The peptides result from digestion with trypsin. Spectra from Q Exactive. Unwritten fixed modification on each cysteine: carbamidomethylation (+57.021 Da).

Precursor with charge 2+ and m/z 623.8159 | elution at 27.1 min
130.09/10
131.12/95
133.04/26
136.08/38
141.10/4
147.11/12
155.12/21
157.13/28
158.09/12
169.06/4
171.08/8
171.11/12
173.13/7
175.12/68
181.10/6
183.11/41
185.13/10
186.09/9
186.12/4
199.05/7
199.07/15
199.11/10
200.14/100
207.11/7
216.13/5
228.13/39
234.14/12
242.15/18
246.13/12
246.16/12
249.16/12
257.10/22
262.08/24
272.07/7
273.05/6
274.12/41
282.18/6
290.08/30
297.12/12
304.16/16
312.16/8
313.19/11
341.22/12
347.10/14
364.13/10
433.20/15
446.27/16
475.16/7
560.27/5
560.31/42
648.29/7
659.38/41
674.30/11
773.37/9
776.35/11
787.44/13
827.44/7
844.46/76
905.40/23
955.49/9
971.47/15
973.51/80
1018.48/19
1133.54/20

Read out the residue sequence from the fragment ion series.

The precursor ion at m/z 623.8159 carries charge 2+, so its neutral mass is 1245.617 Da.

y ladder, starting at 19.018 for water plus a proton, read from the C-terminus:
y1 175.12: +156.10 = R
y2 246.16: +71.04 = A
y4 446.27: +200.11 = maybe L/I + S, or T + V; order not shown
y5 560.31: +114.04 = N
y6 659.38: +99.07 = V
y7 787.44: +128.06 = Q
y8 844.46: +57.02 = G
y9 973.51: +129.05 = E
y10 1133.54: +160.03 = C(+57.02)
Intact peptide (MH+) less the final y ion: 113.08 = L/I

From these steps alone: LCEGQVN[200.11 Da]AR. Leu and Ile weigh the same, so both are written L.

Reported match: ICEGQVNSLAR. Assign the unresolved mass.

SL accounts for the 200.11 gap (calc. 200.116).
The whole peptide comes to 1245.614 Da, against 1245.617 measured.

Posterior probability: 99%
Ion assignments:
175.12 → y1
246.16 → y2
446.27 → y4
560.31 → y5
659.38 → y6
787.44 → y7
844.46 → y8
973.51 → y9
1133.54 → y10
274.12 → b2
158.09 → y1-NH3
827.44 → y8-NH3
955.49 → y9-H2O
246.13 → a2
347.10 → int(CEG)
475.16 → int(CEGQ)
133.04 → immonium C(cam)